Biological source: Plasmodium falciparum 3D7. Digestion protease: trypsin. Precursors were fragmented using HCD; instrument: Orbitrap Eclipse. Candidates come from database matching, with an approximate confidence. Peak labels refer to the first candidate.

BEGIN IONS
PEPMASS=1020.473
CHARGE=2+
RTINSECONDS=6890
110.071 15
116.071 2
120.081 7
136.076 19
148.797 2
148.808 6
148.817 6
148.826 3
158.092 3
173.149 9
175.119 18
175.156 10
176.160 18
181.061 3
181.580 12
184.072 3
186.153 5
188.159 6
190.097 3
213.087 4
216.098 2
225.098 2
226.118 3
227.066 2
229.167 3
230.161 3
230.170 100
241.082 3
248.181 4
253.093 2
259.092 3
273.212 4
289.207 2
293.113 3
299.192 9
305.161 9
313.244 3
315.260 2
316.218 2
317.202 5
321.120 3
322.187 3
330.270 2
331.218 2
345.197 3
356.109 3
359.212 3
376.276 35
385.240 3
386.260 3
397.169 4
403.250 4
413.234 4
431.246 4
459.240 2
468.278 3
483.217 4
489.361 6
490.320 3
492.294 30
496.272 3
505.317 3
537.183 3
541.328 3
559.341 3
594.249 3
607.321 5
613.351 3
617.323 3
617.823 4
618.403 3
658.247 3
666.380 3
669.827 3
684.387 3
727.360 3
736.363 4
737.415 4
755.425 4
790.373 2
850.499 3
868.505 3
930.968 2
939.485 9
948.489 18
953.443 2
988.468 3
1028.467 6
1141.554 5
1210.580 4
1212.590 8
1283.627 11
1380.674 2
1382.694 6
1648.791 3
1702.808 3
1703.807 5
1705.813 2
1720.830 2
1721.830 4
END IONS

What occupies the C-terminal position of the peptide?
Arginine, i.e. R.

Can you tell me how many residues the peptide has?
The peptide is 15 residues long.

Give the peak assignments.
120.081 → immonium F
136.076 → immonium Y
158.092 → y_1-NH3
175.119 → y_1
230.170 → intact tag
305.161 → y_2-NH3
322.187 → y_2
397.169 → b_1
413.234 → b_2-H3PO4
483.217 → a_2
492.294 → y_4
537.183 → int. YEED
594.249 → b_3-CH4SO
607.321 → y_5
658.247 → b_3
736.363 → y_6
988.468 → parent-CH4SO 2+
1028.467 → y_8
1141.554 → y_9
1212.590 → y_10
1283.627 → y_11
1382.694 → y_12

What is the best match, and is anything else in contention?
[+229.1629]-S[+79.9663]NM[+15.9949]VAAIYEEDAVFR
How sure: high, 99%

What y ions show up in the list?
y1, y2, y4, y5, y6, y8, y9, y10, y11 and y12.

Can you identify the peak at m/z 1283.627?
m/z 1283.627, ion y_11, the last 11 residues (AAIYEEDAVFR), charge 1+.